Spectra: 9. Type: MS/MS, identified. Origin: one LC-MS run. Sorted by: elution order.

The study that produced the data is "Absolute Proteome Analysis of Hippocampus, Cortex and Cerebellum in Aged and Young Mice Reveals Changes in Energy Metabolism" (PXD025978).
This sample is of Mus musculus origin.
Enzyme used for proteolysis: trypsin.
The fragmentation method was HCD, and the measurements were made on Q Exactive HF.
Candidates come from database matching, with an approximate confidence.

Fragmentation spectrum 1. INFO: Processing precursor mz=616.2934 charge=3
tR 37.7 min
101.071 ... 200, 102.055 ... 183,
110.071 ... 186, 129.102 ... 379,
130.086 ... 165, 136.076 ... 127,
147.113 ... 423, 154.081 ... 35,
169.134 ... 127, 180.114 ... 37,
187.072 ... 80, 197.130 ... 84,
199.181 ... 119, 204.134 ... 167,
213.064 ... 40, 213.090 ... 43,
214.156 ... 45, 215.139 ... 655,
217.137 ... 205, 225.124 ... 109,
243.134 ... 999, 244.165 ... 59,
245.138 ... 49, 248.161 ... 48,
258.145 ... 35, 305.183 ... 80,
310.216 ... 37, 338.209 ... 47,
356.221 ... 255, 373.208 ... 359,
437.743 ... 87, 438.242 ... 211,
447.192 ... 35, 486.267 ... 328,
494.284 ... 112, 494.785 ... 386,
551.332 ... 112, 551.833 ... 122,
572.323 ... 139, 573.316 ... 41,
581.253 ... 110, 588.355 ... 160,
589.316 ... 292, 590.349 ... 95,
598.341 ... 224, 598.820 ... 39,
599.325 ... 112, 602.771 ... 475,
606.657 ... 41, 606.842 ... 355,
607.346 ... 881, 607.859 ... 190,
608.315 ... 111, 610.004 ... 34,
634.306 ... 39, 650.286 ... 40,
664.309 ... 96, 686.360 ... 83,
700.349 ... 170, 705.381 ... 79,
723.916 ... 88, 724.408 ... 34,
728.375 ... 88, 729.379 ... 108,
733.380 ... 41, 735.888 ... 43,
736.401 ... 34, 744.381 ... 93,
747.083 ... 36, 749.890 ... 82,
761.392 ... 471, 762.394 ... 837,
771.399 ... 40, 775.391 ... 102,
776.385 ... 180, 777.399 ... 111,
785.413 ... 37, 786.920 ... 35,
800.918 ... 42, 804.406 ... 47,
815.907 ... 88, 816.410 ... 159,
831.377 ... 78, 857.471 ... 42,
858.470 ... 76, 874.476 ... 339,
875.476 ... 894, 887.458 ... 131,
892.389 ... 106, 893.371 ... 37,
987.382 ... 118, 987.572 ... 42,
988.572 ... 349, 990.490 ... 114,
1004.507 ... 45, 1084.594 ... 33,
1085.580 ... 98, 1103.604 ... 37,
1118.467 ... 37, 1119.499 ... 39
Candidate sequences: {"ENRVTQCEASENIPEK": 0.90}
Cleavages seen: 6 of 15
Taxon: Mus musculus
Order not shown by the fragments: E1-Q6, E8-A9, E11-I13, P14-E15
Matched peaks: 101.071: immonium Q | 102.055: a1 | 129.102: y1-H2O | 130.086: y1-NH3 | 147.113: y1 | 258.145: y2-H2O | 373.208: y3 | 728.375: b6 | 729.379: y6 | 816.410: y7 | 831.377: b7 | 1119.499: y10

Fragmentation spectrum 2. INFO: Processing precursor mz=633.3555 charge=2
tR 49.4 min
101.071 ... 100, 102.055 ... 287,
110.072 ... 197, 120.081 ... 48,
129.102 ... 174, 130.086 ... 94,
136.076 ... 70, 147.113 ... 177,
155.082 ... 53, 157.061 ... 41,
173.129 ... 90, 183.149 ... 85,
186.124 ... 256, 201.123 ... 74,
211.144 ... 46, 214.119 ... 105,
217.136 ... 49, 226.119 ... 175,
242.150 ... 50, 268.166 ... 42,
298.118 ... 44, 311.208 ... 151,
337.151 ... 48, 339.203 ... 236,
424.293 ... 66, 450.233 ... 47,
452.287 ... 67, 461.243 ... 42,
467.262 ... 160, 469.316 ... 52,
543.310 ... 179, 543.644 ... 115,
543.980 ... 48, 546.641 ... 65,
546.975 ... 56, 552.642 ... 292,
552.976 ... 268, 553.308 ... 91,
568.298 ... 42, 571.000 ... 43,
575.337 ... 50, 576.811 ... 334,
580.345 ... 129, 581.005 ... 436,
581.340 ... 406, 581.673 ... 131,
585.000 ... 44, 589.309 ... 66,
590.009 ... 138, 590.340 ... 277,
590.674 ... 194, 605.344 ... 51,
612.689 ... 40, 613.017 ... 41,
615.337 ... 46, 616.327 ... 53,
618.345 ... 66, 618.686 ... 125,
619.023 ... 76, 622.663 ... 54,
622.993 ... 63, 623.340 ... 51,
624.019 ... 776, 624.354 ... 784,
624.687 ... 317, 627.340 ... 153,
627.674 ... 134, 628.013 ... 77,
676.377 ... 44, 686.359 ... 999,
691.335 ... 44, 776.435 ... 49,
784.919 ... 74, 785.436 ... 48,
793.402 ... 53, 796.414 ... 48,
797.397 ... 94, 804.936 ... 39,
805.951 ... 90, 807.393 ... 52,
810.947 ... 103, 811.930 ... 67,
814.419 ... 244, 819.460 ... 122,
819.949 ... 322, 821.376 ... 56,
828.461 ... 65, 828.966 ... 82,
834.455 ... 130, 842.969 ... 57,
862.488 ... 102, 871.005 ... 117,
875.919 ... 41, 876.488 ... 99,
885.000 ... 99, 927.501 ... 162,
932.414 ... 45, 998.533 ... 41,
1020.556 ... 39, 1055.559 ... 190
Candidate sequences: {"LPGALQPGASAAGR": 0.99}
Cleavages seen: 8 of 13
Order not shown by the fragments: G8-A9, S10-R14
Matched peaks: 101.071: immonium Q | 183.149: a2 | 211.144: b2 | 226.119: PGA internal | 242.150: GAL internal | 268.166: b3 | 311.208: a4 | 339.203: b4 | 424.293: a5 | 452.287: b5 | 461.243: y5 | 467.262: PGALQ internal | 568.298: y13-NH3++ | 576.811: y13++ | 580.345: b6 | 589.309: y7 | 624.354: precursor-H2O++ | 686.359: y8 | 796.414: y9-H2O | 797.397: y9-NH3 | 814.419: y9 | 927.501: y10 | 998.533: y11 | 1055.559: y12

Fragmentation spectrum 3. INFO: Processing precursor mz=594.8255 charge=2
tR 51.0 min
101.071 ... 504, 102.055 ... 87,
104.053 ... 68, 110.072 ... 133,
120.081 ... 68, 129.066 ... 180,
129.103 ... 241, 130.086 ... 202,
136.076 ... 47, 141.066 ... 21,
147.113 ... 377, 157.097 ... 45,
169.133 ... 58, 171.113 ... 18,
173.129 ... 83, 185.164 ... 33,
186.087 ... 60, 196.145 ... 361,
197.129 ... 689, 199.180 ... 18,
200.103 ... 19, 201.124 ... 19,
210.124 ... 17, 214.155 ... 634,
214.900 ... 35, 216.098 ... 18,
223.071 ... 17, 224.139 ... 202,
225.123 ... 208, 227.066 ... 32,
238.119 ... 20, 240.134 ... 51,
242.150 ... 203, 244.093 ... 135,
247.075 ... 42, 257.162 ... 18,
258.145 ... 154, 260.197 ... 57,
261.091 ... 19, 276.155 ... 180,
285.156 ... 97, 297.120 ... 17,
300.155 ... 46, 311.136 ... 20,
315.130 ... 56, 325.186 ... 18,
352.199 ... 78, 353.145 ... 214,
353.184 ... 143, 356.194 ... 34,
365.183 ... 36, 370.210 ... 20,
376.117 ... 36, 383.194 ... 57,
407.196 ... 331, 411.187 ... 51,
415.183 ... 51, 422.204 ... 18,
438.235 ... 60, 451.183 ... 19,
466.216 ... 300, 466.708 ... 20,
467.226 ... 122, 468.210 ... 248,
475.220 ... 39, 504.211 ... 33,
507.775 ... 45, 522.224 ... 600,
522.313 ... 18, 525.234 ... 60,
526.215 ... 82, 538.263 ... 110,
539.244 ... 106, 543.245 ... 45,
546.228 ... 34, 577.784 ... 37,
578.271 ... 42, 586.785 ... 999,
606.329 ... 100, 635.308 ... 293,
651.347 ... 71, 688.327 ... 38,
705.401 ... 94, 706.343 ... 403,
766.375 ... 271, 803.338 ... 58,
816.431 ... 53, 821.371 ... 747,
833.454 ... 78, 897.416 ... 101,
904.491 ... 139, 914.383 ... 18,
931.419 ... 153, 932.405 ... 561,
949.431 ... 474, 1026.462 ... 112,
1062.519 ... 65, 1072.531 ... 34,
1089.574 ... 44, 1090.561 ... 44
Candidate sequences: {"VGQAQVCGSVLK": 0.90}
Cleavages seen: 8 of 11
Taxon: Mus musculus
Order not shown by the fragments: C7-V10
Matched peaks: 101.071: immonium Q | 129.103: a2 | 130.086: y1-NH3 | 147.113: y1 | 157.097: b2 | 257.162: a3 | 260.197: y2 | 285.156: b3 | 356.194: b4 | 467.226: b5-NH3 | 507.775: y10-H2O++ | 606.329: y6 | 705.401: y7 | 816.431: y8-NH3 | 833.454: y8 | 904.491: y9 | 1089.574: y11
Apparently also in the isolation window: QIQDAIDMEK, charge 2, m/z 595.79; its peaks: 242.150: b2 | 276.155: y2 | 370.210: b3 | 407.196: y3 | 522.224: y4 | 635.308: y5 | 706.343: y6 | 821.371: y7 | 949.431: y8 | 1062.519: y9

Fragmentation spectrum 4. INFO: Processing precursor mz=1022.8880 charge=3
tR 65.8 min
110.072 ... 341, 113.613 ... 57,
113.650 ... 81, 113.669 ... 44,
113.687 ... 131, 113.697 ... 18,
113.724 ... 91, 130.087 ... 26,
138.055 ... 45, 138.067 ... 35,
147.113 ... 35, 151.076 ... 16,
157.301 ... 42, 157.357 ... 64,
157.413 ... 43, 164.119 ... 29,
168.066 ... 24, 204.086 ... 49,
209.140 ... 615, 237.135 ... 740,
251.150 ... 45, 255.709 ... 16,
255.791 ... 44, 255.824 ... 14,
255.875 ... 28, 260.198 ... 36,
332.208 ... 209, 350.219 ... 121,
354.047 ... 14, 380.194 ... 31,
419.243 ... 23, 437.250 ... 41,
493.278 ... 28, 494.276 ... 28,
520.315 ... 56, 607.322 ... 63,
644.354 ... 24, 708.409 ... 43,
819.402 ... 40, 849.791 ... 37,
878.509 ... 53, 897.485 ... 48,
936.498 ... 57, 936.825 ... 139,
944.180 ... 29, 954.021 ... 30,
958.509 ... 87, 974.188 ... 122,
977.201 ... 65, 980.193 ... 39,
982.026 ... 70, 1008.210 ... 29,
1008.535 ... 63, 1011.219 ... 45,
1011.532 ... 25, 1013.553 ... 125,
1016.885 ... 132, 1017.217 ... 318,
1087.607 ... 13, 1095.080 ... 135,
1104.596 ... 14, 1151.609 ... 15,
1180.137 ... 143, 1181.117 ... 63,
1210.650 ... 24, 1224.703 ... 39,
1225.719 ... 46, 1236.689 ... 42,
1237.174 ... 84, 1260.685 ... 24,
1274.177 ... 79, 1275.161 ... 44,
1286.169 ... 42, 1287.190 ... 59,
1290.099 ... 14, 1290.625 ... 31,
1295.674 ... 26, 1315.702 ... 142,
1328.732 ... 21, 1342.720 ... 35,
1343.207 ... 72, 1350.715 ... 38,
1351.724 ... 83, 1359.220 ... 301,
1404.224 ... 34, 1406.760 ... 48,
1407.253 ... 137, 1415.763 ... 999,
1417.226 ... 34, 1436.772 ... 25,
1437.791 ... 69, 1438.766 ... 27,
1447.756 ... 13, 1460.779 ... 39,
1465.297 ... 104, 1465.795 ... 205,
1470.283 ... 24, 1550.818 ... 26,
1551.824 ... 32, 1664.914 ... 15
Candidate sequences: {"HVLSGTLGIPEHTYRSRVTLSNQPYIK": 0.99}
Cleavages seen: 14 of 26
Taxon: Mus musculus
Order not shown by the fragments: P10-E11, H12-T13, Y14-Q23, P24-Y25
Matched peaks: 110.072: immonium H | 130.087: y1-NH3 | 147.113: y1 | 209.140: a2 | 237.135: b2 | 260.198: y2 | 332.208: b3-H2O | 350.219: b3 | 419.243: b4-H2O | 437.250: b4 | 494.276: b5 | 520.315: y4 | 708.409: b7 | 878.509: b9 | 944.180: y25+++ | 977.201: y26+++ | 982.026: y16++ | 1016.885: precursor-H2O+++ | 1017.217: precursor-NH3+++ | 1095.080: y18++ | 1104.596: b11 | 1151.609: y19++ | 1180.137: y20++ | 1236.689: y21++ | 1274.177: b23++ | 1287.190: y22++ | 1315.702: y23++ | 1342.720: b13 | 1350.715: y24-NH3++ | 1359.220: y24++ | 1404.224: b25++ | 1406.760: y25-H2O++ | 1407.253: y25-NH3++ | 1415.763: y25++ | 1460.779: b26++ | 1465.297: y26++ | 1465.795: y26++ iso1

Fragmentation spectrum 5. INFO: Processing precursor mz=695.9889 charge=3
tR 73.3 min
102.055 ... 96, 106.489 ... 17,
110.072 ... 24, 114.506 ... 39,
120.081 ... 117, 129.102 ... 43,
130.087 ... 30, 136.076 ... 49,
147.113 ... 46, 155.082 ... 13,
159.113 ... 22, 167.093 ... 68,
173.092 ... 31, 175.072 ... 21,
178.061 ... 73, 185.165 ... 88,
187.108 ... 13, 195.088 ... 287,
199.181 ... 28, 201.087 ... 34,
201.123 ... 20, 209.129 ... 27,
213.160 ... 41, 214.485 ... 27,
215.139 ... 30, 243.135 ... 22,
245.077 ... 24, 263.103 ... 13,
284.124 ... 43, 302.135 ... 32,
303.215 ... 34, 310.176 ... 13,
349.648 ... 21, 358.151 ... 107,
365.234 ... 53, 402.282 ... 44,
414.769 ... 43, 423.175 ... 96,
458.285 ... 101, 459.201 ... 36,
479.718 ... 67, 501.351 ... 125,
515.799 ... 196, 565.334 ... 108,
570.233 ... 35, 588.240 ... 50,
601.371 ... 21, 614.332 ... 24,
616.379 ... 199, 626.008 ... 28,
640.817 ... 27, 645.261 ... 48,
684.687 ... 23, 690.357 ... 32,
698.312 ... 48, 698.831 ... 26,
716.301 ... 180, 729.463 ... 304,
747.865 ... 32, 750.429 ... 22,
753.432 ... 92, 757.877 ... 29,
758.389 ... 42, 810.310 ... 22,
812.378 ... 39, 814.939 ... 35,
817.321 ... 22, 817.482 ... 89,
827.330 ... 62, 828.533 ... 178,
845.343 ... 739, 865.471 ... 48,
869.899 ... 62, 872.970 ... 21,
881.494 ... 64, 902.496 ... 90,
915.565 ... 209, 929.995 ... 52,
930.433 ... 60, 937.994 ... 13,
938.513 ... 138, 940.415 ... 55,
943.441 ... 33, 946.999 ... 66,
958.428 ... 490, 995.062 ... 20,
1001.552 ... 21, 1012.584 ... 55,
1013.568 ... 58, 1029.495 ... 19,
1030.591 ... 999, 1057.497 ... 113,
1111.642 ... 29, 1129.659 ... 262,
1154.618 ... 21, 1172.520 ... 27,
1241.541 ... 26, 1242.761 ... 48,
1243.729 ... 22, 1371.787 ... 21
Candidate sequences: {"EAFDEVDMAHRFAQEYK": 0.90}
Cleavages seen: 7 of 16
Taxon: Mus musculus
Order not shown by the fragments: E1-A2, V6-D7, M8-E15
Matched peaks: 102.055: a1 | 110.072: immonium H | 120.081: immonium F | 129.102: y1-H2O | 130.087: y1-NH3 | 136.076: immonium Y | 147.113: y1 | 173.092: a2 | 201.087: b2 | 310.176: y2 | 640.817: y10++ | 716.301: b12-NH3++ | 747.865: y12++ | 812.378: y13++ | 869.899: y14++ | 943.441: y15++
Apparently also in the isolation window: GHYTEGAELVDSVLDVVRK, charge 3, m/z 696.37; its peaks: 195.088: b2 | 303.215: y2 | 358.151: b3 | 402.282: y3 | 459.201: b4 | 501.351: y4 | 588.240: b5 | 616.379: y5 | 645.261: b6 | 729.463: y6 | 828.533: y7 | 845.343: b8 | 915.565: y8 | 958.428: b9 | 1030.591: y9 | 1057.497: b10 | 1129.659: y10 | 1172.520: b11 | 1371.787: y12

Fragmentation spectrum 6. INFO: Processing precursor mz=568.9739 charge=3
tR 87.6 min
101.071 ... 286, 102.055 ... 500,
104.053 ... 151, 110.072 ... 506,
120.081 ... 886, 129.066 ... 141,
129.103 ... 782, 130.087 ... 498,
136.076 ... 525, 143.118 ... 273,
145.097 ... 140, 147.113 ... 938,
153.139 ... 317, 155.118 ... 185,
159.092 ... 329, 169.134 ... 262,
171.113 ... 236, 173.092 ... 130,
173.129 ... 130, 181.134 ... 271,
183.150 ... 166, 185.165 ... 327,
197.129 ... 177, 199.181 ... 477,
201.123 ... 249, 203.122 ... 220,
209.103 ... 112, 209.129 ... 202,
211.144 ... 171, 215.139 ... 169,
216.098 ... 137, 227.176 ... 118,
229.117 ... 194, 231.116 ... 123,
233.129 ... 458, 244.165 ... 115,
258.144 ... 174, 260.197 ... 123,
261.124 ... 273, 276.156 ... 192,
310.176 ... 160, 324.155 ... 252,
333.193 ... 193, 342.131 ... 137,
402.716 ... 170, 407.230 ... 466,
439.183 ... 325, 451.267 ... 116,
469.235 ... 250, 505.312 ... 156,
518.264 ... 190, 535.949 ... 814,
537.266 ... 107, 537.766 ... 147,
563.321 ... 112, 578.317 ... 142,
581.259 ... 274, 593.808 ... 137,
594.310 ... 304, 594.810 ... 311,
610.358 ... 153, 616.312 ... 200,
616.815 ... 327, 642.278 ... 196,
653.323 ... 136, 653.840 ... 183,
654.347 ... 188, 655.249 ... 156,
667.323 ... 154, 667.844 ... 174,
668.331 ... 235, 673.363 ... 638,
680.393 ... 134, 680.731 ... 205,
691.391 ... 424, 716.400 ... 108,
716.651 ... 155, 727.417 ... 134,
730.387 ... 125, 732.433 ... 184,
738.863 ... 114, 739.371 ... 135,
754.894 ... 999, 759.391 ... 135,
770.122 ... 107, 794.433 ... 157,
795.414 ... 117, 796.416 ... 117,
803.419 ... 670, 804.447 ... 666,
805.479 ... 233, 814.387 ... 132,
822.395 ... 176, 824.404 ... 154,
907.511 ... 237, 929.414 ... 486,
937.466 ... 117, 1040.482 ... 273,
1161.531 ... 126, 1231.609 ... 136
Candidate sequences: {"VPYIVRQCIEEVEK": 0.90}
Cleavages seen: 6 of 13
Taxon: Mus musculus
Order not shown by the fragments: V5-V12
Matched peaks: 101.071: immonium Q | 102.055: immonium E | 129.103: y1-H2O | 130.087: y1-NH3 | 136.076: immonium Y | 147.113: y1 | 169.134: a2 | 197.129: b2 | 258.144: y2-H2O | 276.156: y2 | 535.949: y13+++ | 616.815: y10++ | 673.363: y11++ | 754.894: y12++ | 803.419: y13++

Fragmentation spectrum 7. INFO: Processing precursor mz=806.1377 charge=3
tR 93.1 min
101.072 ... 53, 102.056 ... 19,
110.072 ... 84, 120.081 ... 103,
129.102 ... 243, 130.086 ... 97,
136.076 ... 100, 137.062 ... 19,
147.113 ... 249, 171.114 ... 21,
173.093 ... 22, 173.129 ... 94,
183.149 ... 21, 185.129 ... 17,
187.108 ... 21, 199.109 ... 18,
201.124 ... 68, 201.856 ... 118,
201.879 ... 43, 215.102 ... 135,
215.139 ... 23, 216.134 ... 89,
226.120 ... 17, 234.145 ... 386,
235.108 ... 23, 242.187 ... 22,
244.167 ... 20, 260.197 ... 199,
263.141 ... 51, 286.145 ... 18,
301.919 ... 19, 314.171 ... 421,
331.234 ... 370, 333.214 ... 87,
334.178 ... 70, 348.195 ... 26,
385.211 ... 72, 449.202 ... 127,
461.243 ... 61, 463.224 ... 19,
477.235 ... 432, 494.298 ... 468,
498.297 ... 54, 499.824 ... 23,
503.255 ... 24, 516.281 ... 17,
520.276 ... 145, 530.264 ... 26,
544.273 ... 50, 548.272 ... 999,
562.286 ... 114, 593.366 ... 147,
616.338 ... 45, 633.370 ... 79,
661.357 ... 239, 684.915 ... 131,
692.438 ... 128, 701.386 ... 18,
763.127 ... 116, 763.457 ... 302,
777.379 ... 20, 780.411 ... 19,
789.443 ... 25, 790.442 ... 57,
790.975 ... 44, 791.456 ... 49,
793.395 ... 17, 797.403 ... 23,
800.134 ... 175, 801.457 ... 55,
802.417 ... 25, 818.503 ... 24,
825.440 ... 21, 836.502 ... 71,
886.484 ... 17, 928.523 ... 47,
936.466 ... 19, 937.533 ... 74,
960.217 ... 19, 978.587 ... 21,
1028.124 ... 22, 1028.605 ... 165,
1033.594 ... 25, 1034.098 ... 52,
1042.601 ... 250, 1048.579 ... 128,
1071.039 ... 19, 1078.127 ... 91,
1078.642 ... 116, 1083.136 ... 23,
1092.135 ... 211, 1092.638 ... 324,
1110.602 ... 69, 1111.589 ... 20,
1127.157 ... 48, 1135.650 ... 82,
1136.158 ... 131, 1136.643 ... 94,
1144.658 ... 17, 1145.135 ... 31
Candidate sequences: {"EPQRLLVPDIQEIRVSPIVSK": 0.90}
Cleavages seen: 8 of 20
Taxon: Mus musculus
Order not shown by the fragments: P2-V7, P8-D9, I10-E12, I13-S16, P17-I18
Matched peaks: 101.072: immonium Q | 102.056: a1 | 129.102: y1-H2O | 130.086: y1-NH3 | 147.113: y1 | 199.109: a2 | 215.139: y4-NH3++ | 216.134: y2-H2O | 234.145: y2 | 333.214: y3 | 499.824: y9++ | 516.281: b9-NH3++ | 684.915: y12++ | 763.127: y20+++ | 763.457: y20+++ iso1 | 800.134: precursor-H2O+++ | 836.502: b7 | 928.523: b16-H2O++ | 937.533: b16++ | 1033.594: b18-H2O++ | 1034.098: b18-H2O++ iso1 | 1042.601: b18++ | 1048.579: b9 | 1083.136: b19-H2O++ | 1092.135: b19++ | 1092.638: b19++ iso1 | 1135.650: b20++ | 1136.158: b20++ iso1

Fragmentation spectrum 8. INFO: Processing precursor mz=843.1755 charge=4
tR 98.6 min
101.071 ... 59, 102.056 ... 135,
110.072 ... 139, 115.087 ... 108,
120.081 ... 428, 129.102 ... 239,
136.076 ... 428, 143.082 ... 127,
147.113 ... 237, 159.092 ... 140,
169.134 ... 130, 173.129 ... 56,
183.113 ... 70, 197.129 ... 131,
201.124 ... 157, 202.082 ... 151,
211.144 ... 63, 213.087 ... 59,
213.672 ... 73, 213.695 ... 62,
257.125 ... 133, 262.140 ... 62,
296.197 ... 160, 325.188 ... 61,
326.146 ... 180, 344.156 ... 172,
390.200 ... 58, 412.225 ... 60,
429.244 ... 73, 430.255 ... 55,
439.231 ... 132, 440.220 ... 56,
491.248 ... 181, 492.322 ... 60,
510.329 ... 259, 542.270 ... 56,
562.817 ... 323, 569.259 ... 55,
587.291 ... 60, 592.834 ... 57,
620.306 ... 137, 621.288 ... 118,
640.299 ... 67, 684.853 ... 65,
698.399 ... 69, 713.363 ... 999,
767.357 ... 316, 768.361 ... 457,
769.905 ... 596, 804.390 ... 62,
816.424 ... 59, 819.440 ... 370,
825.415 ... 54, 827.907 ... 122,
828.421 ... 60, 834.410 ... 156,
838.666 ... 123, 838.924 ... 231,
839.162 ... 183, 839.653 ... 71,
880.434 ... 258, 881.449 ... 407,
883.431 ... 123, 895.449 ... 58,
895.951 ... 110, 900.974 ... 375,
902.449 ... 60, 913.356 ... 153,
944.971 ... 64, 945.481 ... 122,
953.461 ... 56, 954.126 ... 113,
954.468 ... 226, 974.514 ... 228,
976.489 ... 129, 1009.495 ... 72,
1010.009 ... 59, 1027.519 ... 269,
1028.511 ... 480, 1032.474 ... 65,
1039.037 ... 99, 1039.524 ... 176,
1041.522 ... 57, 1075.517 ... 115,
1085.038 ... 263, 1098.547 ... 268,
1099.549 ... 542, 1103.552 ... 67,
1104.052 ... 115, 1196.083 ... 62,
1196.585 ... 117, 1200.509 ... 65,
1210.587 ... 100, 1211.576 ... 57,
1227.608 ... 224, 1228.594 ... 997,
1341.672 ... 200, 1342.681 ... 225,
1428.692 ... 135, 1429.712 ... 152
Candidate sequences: {"VTLPVPDQEGQEEFYVLGEDARAQPQNLAR": 0.90}
Cleavages seen: 14 of 29
Taxon: Mus musculus
Order not shown by the fragments: V1-T2, L3-V5, P6-D7, Q8-E9, G10-Q11, E19-D20, A21-Q24, P25-R30
Matched peaks: 101.071: immonium Q | 102.056: immonium E | 120.081: immonium F | 136.076: immonium Y | 173.129: a2 | 183.113: b2-H2O | 201.124: b2 | 296.197: b3-H2O | 492.322: b5-H2O | 510.329: b5 | 562.817: y10++ | 684.853: y12++ | 698.399: y6 | 713.363: y13++ | 769.905: y14++ | 819.440: y15++ | 838.666: precursor-H2O++++ | 838.924: precursor-NH3++++ | 883.431: y23+++ | 900.974: y16++ | 954.126: y25+++ | 954.468: y25+++ iso1 | 974.514: y17++ | 1039.037: y18++ | 1103.552: y19++ | 1104.052: y19++ iso1 | 1196.083: y21++ | 1196.585: y21++ iso1 | 1228.594: b22-NH3++
Apparently also in the isolation window: AANSLEAFIFETQDK, charge 2, m/z 842.42; its peaks: 143.082: b2 | 147.113: y1 | 257.125: b3 | 262.140: y2 | 344.156: b4 | 390.200: y3 | 491.248: y4 | 767.357: y6 | 804.390: b8 | 1027.519: y8 | 1098.547: y9

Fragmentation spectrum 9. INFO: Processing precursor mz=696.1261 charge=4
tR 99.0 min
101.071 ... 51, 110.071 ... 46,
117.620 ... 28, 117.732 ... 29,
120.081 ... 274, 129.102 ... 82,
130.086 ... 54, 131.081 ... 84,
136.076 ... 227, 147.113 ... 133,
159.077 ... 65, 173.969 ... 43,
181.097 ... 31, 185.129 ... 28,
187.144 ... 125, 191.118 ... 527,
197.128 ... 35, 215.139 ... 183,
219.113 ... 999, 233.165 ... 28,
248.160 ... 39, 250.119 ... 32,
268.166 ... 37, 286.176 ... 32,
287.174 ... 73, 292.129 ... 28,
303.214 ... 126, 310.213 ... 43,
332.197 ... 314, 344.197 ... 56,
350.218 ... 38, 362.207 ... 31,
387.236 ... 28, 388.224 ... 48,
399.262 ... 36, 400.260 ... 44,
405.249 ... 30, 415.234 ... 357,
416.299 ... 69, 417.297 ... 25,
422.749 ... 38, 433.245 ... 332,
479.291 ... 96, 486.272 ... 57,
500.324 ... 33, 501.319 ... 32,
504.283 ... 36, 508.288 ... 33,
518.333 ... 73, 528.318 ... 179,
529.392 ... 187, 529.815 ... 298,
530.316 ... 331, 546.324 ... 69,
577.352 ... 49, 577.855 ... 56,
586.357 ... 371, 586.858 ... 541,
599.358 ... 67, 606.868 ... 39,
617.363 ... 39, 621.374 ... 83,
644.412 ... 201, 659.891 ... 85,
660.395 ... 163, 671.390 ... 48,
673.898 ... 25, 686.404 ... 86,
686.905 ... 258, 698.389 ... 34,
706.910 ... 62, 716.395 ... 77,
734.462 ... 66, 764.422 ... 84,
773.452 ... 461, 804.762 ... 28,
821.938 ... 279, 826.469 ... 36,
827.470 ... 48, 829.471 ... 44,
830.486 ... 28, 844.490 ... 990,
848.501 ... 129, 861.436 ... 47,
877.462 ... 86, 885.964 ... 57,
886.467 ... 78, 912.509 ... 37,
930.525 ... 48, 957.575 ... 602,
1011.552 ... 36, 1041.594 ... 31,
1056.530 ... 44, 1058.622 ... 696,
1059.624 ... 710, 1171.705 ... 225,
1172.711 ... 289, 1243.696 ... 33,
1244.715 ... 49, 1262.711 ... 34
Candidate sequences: {"SAIVHLINYQDDAELATRALPELTK": 0.90}
Cleavages seen: 13 of 24
Taxon: Mus musculus
Order not shown by the fragments: S1-A2, I3-H5, L15-L23
Matched peaks: 101.071: immonium Q | 110.071: immonium H | 129.102: y1-H2O | 130.086: y1-NH3 | 131.081: a2 | 136.076: immonium Y | 147.113: y1 | 159.077: b2 | 248.160: y2 | 508.288: b5 | 606.868: y11++ | 621.374: b6 | 671.390: y12++ | 698.389: y13-NH3++ | 706.910: y13++ | 734.462: b7 | 764.422: y14++ | 821.938: y15++ | 830.486: b8-H2O | 848.501: b8 | 885.964: y16++ | 886.467: y16++ iso1 | 1011.552: b9
Apparently also in the isolation window: AFLTLAEDILRK, charge 2, m/z 695.41; its peaks: 219.113: b2 | 303.214: y2 | 332.197: b3 | 416.299: y3 | 433.245: b4 | 617.363: b6 | 644.412: y5 | 773.452: y6 | 844.490: y7 | 861.436: b8 | 957.575: y8 | 1058.622: y9 | 1171.705: y10 | 1243.696: b11